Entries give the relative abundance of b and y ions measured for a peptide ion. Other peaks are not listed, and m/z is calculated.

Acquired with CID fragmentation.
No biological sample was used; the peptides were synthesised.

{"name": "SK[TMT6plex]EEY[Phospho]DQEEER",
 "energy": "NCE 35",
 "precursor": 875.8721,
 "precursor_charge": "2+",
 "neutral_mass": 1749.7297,
 "data": [
  {"mz": 304.162, "y": 16, "assignment": "y2"},
  {"mz": 433.204, "y": 12, "assignment": "y3"},
  {"mz": 445.297, "y": 31, "assignment": "b2"},
  {"mz": 562.247, "y": 5, "assignment": "y4"},
  {"mz": 574.340, "y": 15, "assignment": "b3"},
  {"mz": 690.305, "y": 77, "assignment": "y5"},
  {"mz": 703.382, "y": 17, "assignment": "b4"},
  {"mz": 724.295, "y": 1, "assignment": "b9^2+"},
  {"mz": 788.816, "y": 8, "assignment": "b10^2+"},
  {"mz": 805.332, "y": 7, "assignment": "y6"},
  {"mz": 832.356, "y": 7, "assignment": "y10^2+"},
  {"mz": 946.412, "y": 8, "assignment": "b5"},
  {"mz": 1048.362, "y": 12, "assignment": "y7"},
  {"mz": 1061.439, "y": 100, "assignment": "b6"},
  {"mz": 1177.405, "y": 8, "assignment": "y8"},
  {"mz": 1189.498, "y": 9, "assignment": "b7"},
  {"mz": 1306.447, "y": 2, "assignment": "y9"},
  {"mz": 1318.540, "y": 14, "assignment": "b8"},
  {"mz": 1447.583, "y": 17, "assignment": "b9"},
  {"mz": 1576.625, "y": 15, "assignment": "b10"}
]}

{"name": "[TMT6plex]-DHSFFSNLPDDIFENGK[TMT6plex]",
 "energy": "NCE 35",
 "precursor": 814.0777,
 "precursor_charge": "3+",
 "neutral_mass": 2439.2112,
 "data": [
  {"mz": 345.197, "y": 5, "assignment": "b1"},
  {"mz": 358.682, "y": 4, "assignment": "b4^2+"},
  {"mz": 376.276, "y": 7, "assignment": "y1"},
  {"mz": 432.216, "y": 9, "assignment": "b5^2+"},
  {"mz": 433.297, "y": 21, "assignment": "y2"},
  {"mz": 475.732, "y": 6, "assignment": "b6^2+"},
  {"mz": 482.256, "y": 3, "assignment": "b2"},
  {"mz": 532.754, "y": 46, "assignment": "b7^2+"},
  {"mz": 547.340, "y": 29, "assignment": "y3"},
  {"mz": 569.288, "y": 4, "assignment": "b3"},
  {"mz": 589.296, "y": 50, "assignment": "b8^2+"},
  {"mz": 632.325, "y": 49, "assignment": "y9^2+"},
  {"mz": 637.822, "y": 2, "assignment": "b9^2+"},
  {"mz": 676.383, "y": 31, "assignment": "y4"},
  {"mz": 688.867, "y": 6, "assignment": "y10^2+"},
  {"mz": 695.335, "y": 12, "assignment": "b10^2+"},
  {"mz": 716.357, "y": 11, "assignment": "b4"},
  {"mz": 745.888, "y": 2, "assignment": "y11^2+"},
  {"mz": 752.849, "y": 100, "assignment": "b11^2+"},
  {"mz": 789.404, "y": 3, "assignment": "y12^2+"},
  {"mz": 823.451, "y": 45, "assignment": "y5"},
  {"mz": 863.425, "y": 13, "assignment": "b5"},
  {"mz": 882.925, "y": 39, "assignment": "b13^2+"},
  {"mz": 936.535, "y": 9, "assignment": "y6"},
  {"mz": 947.446, "y": 50, "assignment": "b14^2+"},
  {"mz": 950.457, "y": 4, "assignment": "b6"},
  {"mz": 1004.468, "y": 23, "assignment": "b15^2+"},
  {"mz": 1032.979, "y": 11, "assignment": "b16^2+"},
  {"mz": 1048.518, "y": 2, "assignment": "y16^2+"},
  {"mz": 1051.562, "y": 6, "assignment": "y7"},
  {"mz": 1064.500, "y": 9, "assignment": "b7"},
  {"mz": 1166.589, "y": 3, "assignment": "y8"},
  {"mz": 1177.584, "y": 53, "assignment": "b8"},
  {"mz": 1263.642, "y": 39, "assignment": "y9"},
  {"mz": 1617.775, "y": 1, "assignment": "b12"}
]}

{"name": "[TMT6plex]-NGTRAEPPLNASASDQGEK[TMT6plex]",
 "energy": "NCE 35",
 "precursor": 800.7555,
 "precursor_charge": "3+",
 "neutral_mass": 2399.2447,
 "data": [
  {"mz": 329.695, "y": 5, "assignment": "b4^2+"},
  {"mz": 344.213, "y": 2, "assignment": "b1"},
  {"mz": 365.214, "y": 1, "assignment": "b5^2+"},
  {"mz": 376.276, "y": 14, "assignment": "y1"},
  {"mz": 401.235, "y": 1, "assignment": "b2"},
  {"mz": 429.735, "y": 29, "assignment": "b6^2+"},
  {"mz": 478.262, "y": 4, "assignment": "b7^2+"},
  {"mz": 502.282, "y": 2, "assignment": "b3"},
  {"mz": 505.318, "y": 7, "assignment": "y2"},
  {"mz": 526.788, "y": 3, "assignment": "b8^2+"},
  {"mz": 561.285, "y": 2, "assignment": "y9^2+"},
  {"mz": 562.340, "y": 27, "assignment": "y3"},
  {"mz": 583.330, "y": 10, "assignment": "b9^2+"},
  {"mz": 618.307, "y": 1, "assignment": "y10^2+"},
  {"mz": 640.351, "y": 31, "assignment": "b10^2+"},
  {"mz": 658.383, "y": 3, "assignment": "b4"},
  {"mz": 674.849, "y": 6, "assignment": "y11^2+"},
  {"mz": 675.870, "y": 17, "assignment": "b11^2+"},
  {"mz": 690.398, "y": 45, "assignment": "y4"},
  {"mz": 719.386, "y": 37, "assignment": "b12^2+"},
  {"mz": 723.375, "y": 1, "assignment": "y12^2+"},
  {"mz": 729.421, "y": 2, "assignment": "b5"},
  {"mz": 754.905, "y": 32, "assignment": "b13^2+"},
  {"mz": 771.902, "y": 37, "assignment": "y13^2+"},
  {"mz": 805.425, "y": 4, "assignment": "y5"},
  {"mz": 855.934, "y": 100, "assignment": "b15^2+"},
  {"mz": 858.463, "y": 29, "assignment": "b6"},
  {"mz": 892.457, "y": 26, "assignment": "y6"},
  {"mz": 919.963, "y": 25, "assignment": "b16^2+"},
  {"mz": 948.474, "y": 9, "assignment": "b17^2+"},
  {"mz": 949.992, "y": 3, "assignment": "y16^2+"},
  {"mz": 955.516, "y": 2, "assignment": "b7"},
  {"mz": 963.494, "y": 14, "assignment": "y7"},
  {"mz": 1000.516, "y": 2, "assignment": "y17^2+"},
  {"mz": 1012.995, "y": 18, "assignment": "b18^2+"},
  {"mz": 1029.027, "y": 6, "assignment": "y18^2+"},
  {"mz": 1050.526, "y": 14, "assignment": "y8"},
  {"mz": 1052.569, "y": 1, "assignment": "b8"},
  {"mz": 1121.564, "y": 22, "assignment": "y9"},
  {"mz": 1165.653, "y": 4, "assignment": "b9"},
  {"mz": 1235.607, "y": 4, "assignment": "y10"},
  {"mz": 1279.696, "y": 3, "assignment": "b10"},
  {"mz": 1350.733, "y": 3, "assignment": "b11"},
  {"mz": 1437.765, "y": 1, "assignment": "b12"},
  {"mz": 1445.743, "y": 1, "assignment": "y12"},
  {"mz": 1508.802, "y": 2, "assignment": "b13"},
  {"mz": 1542.796, "y": 9, "assignment": "y13"},
  {"mz": 1710.861, "y": 1, "assignment": "b15"}
]}

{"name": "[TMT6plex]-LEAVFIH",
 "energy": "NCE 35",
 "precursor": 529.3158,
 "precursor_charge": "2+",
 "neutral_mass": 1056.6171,
 "data": [
  {"mz": 156.077, "y": 20, "assignment": "y1"},
  {"mz": 269.161, "y": 10, "assignment": "y2"},
  {"mz": 343.254, "y": 1, "assignment": "b1"},
  {"mz": 416.229, "y": 7, "assignment": "y3"},
  {"mz": 472.297, "y": 5, "assignment": "b2"},
  {"mz": 515.298, "y": 2, "assignment": "y4"},
  {"mz": 543.334, "y": 4, "assignment": "b3"},
  {"mz": 586.335, "y": 2, "assignment": "y5"},
  {"mz": 642.402, "y": 27, "assignment": "b4"},
  {"mz": 715.377, "y": 2, "assignment": "y6"},
  {"mz": 789.471, "y": 59, "assignment": "b5"},
  {"mz": 902.555, "y": 100, "assignment": "b6"}
]}